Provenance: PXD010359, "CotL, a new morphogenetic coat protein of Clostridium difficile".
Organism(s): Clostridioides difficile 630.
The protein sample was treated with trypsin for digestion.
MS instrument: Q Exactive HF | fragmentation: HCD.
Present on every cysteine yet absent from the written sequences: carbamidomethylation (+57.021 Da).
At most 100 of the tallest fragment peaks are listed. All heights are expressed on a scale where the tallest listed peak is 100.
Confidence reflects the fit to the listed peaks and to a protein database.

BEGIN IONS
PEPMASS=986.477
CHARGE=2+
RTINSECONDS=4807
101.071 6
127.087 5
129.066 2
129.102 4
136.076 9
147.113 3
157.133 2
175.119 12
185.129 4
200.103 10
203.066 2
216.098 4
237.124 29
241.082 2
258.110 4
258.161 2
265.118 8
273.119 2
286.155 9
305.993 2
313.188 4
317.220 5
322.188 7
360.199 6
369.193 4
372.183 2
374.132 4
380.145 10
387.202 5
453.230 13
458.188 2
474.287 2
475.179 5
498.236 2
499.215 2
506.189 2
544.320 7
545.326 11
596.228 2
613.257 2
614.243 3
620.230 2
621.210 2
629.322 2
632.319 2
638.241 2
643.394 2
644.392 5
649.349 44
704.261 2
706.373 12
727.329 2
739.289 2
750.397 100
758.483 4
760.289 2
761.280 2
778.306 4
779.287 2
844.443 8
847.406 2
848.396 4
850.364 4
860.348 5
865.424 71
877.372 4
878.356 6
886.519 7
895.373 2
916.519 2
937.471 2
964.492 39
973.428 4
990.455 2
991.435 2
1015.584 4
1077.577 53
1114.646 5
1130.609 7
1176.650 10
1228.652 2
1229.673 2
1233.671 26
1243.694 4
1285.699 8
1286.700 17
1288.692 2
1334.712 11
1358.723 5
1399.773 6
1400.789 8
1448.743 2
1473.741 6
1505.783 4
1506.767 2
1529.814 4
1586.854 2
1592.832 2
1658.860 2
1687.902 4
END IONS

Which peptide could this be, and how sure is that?
TYDSGNTGVLVN[+0.9840]TPVMFR
Estimated confidence: very high, 99%

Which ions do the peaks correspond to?
136.076 [imm Y] | 175.119 [y1+] | 203.066 [internal-DS] | 216.098 [internal-NT] | 237.124 [a2+] | 265.118 [b2+] | 273.119 [internal-GNT] | 322.188 [y2+] | 374.132 [internal-DSGN] | 380.145 [b3+] | 453.230 [y3+] | 506.189 [b5-H2O+] | 620.230 [b6-H2O+] | 621.210 [b6-NH3+] | 632.319 [y5-NH3+] | 638.241 [b6+] | 649.349 [y5+] | 739.289 [b7+] | 750.397 [y6+] | 778.306 [b8-H2O+] | 779.287 [b8-NH3+] | 847.406 [y7-H2O+] | 848.396 [y7-NH3+] | 865.424 [y7+] | 877.372 [b9-H2O+] | 878.356 [b9-NH3+] | 895.373 [b9+] | 964.492 [y8+] | 990.455 [b10-H2O+] | 991.435 [b10-NH3+] | 1077.577 [y9+] | 1176.650 [y10+] | 1233.671 [y11+] | 1334.712 [y12+] | 1448.743 [y13+] | 1505.783 [y14+]

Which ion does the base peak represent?
You are looking at y6+ at m/z 750.397, which corresponds to the last 6 residues (TPVMFR), charge 1+.

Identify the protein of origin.
(R)-2-hydroxy-4-methylpentanoate CoA-transferase (hadA, Q5U921), residues 340 to 357.

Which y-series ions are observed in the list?
y1, y2, y3, y5, y6, y7, y8, y9, y10, y11, y12, y13 and y14.